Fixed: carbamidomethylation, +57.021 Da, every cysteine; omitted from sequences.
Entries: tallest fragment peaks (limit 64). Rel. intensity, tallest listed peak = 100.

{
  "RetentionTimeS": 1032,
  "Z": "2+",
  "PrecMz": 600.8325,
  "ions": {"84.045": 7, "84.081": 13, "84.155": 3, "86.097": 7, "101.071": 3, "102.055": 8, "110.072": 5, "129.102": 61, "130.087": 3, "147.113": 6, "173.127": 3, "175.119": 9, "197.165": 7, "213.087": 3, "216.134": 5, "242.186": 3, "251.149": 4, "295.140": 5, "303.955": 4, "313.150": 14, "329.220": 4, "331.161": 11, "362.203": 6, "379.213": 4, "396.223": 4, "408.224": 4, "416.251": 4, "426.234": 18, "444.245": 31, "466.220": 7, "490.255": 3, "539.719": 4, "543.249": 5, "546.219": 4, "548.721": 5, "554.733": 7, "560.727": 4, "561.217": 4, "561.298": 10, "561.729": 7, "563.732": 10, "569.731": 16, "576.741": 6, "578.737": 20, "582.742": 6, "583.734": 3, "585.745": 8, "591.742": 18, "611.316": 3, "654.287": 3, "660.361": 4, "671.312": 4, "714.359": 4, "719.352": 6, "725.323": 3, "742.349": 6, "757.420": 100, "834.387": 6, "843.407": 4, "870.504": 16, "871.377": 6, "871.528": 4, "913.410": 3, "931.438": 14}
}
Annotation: 147.113 [y1 +K], 362.203 [y3 +SQ], 561.298 [y5 +AQ], 660.361 [y6 +V], 757.420 [y7 +P], 379.213 [y7 2+], 870.504 [y8 +L], 331.161 [b3 +DSK], 444.245 [b4 +L], 129.102 [y1-H2O], 130.087 [y1-NH3], 313.150 [b3-H2O], 426.234 [b4-H2O], 416.251 [a4], 329.220 [SKL internal], 396.223 [PVAQ internal], 611.316 [PVAQSQ internal], 84.045 [imm Q-NH3], 84.081 [imm K-NH3], 86.097 [imm L/I], 101.071 [imm Q]
Possible peptides:
* DSKLPVAQSQK (confidence 99%)
Formula: C51H89N15O18
Monoisotopic mass: 1199.6510 Da
Precursor mass error: -0.5 ppm
Matched intensity: 56%
Protein match: MICOS complex subunit Mic60 (Immt, Q8CAQ8)
Protein positions: 120-130
Observed mass: 1199.650 Da

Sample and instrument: The sample under study is from Mus musculus. The proteins underwent trypsin digestion. Fragmentation: HCD; instrument: Q Exactive HF.